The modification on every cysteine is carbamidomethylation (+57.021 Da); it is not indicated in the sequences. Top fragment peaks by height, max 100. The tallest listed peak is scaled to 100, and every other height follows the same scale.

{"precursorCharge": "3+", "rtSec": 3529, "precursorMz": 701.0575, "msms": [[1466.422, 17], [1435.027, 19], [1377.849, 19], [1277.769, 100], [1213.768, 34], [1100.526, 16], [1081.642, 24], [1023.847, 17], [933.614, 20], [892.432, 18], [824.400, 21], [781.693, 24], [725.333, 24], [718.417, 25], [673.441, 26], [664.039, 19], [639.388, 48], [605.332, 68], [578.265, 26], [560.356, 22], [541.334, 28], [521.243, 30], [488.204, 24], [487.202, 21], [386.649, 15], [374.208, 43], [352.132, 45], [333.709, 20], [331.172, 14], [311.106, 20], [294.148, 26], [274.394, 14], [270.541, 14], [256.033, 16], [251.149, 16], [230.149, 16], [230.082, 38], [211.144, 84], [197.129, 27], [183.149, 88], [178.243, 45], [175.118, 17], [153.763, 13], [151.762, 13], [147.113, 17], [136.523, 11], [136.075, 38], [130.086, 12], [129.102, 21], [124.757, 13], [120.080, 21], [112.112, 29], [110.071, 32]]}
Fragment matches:
147.113	y1
294.148	y2
605.332	y5
718.417	y6
1081.642	y9
1277.769	y11
639.388	y11 2+
521.243	b4
578.265	b5
725.333	b6
824.400	b7
129.102	y1-H2O
130.086	y1-NH3
230.149	y2-CH4SO
541.334	y5-CH4SO
1213.768	y11-CH4SO
352.132	YMG internal
560.356	PVLLH internal
673.441	PVLLHL internal
110.071	imm. H
120.080	imm. F
136.075	imm. Y
Suggested sequence: [+42.0106]-LAYMGFVPVLLHLPTIM[+15.9949]K, very likely, 85%
PTMs: acetylation on the N-terminus and oxidation on M17
Chemical formula: C101H161N21O23S2
Calculated monoisotopic mass: 2100.1516 Da

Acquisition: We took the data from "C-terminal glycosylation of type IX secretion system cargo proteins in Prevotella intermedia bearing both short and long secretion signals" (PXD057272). Source organism: Prevotella intermedia ATCC 25611 = DSM 20706. The peptides result from digestion with trypsin. The experiment used Orbitrap Fusion Lumos as its mass spectrometer.